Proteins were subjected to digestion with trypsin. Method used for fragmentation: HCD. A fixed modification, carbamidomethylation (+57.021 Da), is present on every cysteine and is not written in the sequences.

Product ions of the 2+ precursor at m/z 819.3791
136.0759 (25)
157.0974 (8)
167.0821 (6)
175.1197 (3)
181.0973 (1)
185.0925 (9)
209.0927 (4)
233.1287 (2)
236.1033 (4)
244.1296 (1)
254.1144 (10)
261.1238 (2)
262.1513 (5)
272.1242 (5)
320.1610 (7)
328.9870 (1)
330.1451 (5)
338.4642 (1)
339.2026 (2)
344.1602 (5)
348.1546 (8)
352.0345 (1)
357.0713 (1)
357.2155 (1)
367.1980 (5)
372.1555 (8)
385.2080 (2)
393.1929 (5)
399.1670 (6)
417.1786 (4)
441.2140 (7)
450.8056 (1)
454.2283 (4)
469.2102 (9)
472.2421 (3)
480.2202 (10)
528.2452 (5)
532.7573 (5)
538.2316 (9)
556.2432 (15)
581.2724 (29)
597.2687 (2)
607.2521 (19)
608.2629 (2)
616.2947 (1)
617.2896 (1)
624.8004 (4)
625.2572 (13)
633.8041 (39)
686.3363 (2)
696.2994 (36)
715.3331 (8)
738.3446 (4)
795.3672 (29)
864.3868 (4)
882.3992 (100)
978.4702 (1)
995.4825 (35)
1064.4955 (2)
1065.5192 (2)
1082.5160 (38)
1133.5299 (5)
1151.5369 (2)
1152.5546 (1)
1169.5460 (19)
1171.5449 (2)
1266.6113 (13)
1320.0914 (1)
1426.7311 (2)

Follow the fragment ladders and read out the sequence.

The 2+ precursor ion, m/z 819.3791, has neutral mass 1636.744 Da.

Series: y; read from: C-terminus; start: water plus a proton (19.018):
y1 175.1197: +156.1019 = R
y2 262.1513: +87.0316 = S
y3 393.1929: +131.0416 = M
y4 480.2202: +87.0273 = S
y5 581.2724: +101.0522 = T
y6 696.2994: +115.0270 = D
y7 795.3672: +99.0678 = V
y8 882.3992: +87.0320 = S
y9 995.4825: +113.0833 = L/I
y10 1082.5160: +87.0335 = S
y11 1169.5460: +87.0300 = S
y12 1266.6113: +97.0653 = P
Delta (MH+ - last y): 371.14 = residues not identified by this step

b ladder as read from the N-terminus, with a proton (1.007) as the base:
b2 209.0927: +208.0854 = a mass that would fit A + H
b3 372.1555: +163.0628 = Y
b4 469.2102: +97.0547 = P
b5 556.2432: +87.0330 = S

Together the steps give <208.0854>YPSSLSVDTSMSR, with each open stretch written as its mass. Any L could be I.

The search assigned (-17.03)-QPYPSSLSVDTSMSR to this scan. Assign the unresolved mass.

208.0854 = (-17.03)-QP (calculated 208.085)
The whole peptide comes to 1636.740 Da, against 1636.744 measured.

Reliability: very strong, 99%
Identified fragments:
* 136.0759 = imm Y
* 157.0974 = internal PS-CO
* 167.0821 = internal PS-H2O
* 175.1197 = y1
* 181.0973 = a2
* 185.0925 = internal PS
* 209.0927 = b2
* 233.1287 = internal PY-CO
* 254.1144 = internal PSS-H2O
* 261.1238 = internal PY
* 262.1513 = y2
* 272.1242 = internal PSS
* 330.1451 = internal YPS-H2O
* 344.1602 = a3
* 348.1546 = internal YPS
* 372.1555 = b3
* 385.2080 = internal PSSL
* 393.1929 = y3
* 441.2140 = a4
* 469.2102 = b4
* 472.2421 = internal PSSLS
* 480.2202 = y4
* 528.2452 = a5
* 532.7573 = y10-H2O^2
* 538.2316 = b5-H2O
* 556.2432 = b5
* 581.2724 = y5
* 624.8004 = y12-H2O^2
* 625.2572 = b6-H2O
* 633.8041 = y12^2
* 696.2994 = y6
* 715.3331 = y13^2
* 738.3446 = b7-H2O
* 795.3672 = y7
* 864.3868 = y8-H2O
* 882.3992 = y8
* 995.4825 = y9
* 1064.4955 = y10-H2O
* 1082.5160 = y10
* 1151.5369 = y11-H2O
* 1169.5460 = y11
* 1266.6113 = y12